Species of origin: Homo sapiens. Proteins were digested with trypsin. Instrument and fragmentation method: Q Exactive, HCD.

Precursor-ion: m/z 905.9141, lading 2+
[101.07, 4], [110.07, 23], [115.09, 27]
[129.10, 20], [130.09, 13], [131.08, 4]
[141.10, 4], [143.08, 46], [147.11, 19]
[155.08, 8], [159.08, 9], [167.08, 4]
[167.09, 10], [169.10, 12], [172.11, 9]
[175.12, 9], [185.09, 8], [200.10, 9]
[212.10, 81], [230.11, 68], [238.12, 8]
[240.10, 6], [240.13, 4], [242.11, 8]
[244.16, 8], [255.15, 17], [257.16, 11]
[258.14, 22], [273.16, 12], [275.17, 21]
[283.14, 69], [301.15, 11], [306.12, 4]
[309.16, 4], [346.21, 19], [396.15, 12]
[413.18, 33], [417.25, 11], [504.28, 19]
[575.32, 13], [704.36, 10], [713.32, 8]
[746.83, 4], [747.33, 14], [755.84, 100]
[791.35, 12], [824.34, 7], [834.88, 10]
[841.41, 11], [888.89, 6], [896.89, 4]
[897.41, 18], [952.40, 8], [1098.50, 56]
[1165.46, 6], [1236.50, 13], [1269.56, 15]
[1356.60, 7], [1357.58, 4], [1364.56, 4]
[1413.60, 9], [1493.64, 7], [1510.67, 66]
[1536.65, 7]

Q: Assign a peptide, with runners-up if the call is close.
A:
* AASAPGSGNPC(+57.02)HEASAAQK: very strong, 99%

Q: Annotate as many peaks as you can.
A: y15^2+ 755.84 | b3-H2O 212.10 | b4-H2O 283.14 | b3 230.11 | y15 1510.67 | y10 1098.50 | b2 143.08 | int(PGSGN) 413.18 | a2 115.09 | Imm-H 110.07 | y2-NH3 258.14 | y2 275.17 | y1-H2O 129.10 | y1 147.11 | y5 504.28 | y3 346.21 | y12 1269.56 | y15-NH3^2+ 747.33 | y1-NH3 130.09 | b13 1236.50 | y6 575.32 | y16^2+ 791.35 | a4 273.16 | int(AP) 169.10 | y4 417.25 | y2-H2O 257.16 | b4 301.15 | y8 841.41 | y7 704.36 | y17^2+ 834.88 | int(AS) 159.08 | int(AQ-CO) 172.11 | int(AQ) 200.10 | b11-H2O 952.40 | int(PGS) 242.11 | b9 713.32 | int(PG) 155.08 | b17 1536.65 | y13 1356.60 | b18-NH3^2+ 824.34 | y15-NH3 1493.64 | int(AS-CO) 131.08 | int(AP-CO) 141.10 | y15-H2O^2+ 746.83 | Imm-Q 101.07

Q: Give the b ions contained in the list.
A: b2, b3, b4, b9, b13 and b17.

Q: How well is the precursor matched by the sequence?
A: The expected m/z is 905.9105, making the error +4.0 ppm.